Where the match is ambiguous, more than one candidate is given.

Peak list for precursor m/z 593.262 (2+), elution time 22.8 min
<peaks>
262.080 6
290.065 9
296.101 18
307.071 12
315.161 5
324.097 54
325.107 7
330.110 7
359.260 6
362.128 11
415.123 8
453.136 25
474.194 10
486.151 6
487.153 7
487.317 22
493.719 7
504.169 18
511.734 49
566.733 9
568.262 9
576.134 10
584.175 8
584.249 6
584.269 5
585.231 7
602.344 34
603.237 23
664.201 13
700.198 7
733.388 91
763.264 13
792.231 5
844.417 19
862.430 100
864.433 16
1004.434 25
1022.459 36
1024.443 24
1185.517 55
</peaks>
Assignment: YC(cam)EMDGAVIK, almost certain
Molecular formula: C50H80N12O17S2
Theoretical neutral mass: 1184.5206 Da
Share of listed intensity explained: 68%
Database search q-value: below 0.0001
Assignments:
y8: 862.430
y7: 733.388
precursor: 1185.517
b2: 324.097
y9(2+): 511.734
y9: 1022.459
y6: 602.344
y9-18: 1004.434
b3: 453.136
y5: 487.317
y8-18: 844.417
a2: 296.101
b4: 584.175
y3: 359.260
precursor-18(2+): 584.249

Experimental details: Protein cleavage by trypsin.